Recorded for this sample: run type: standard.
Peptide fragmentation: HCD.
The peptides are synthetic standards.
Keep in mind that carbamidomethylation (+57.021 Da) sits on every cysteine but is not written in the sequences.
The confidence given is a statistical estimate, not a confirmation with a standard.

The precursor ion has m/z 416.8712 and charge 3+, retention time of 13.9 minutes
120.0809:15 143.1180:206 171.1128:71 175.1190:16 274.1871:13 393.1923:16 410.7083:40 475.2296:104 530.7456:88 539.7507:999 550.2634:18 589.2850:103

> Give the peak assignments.
175.1190 → y_1 +R
274.1871 → y_2 +V
410.7083 → y_6^2
475.2296 → y_7^2 +E
539.7507 → y_8^2 +E
589.2850 → y_9^2 +V
393.1923 → y_9^3
171.1128 → b_2 +AV
530.7456 → y_8-H2O^2
143.1180 → a_2

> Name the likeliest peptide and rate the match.
AVEETCREVR
Estimated confidence: 0.99
Competing matches: n/a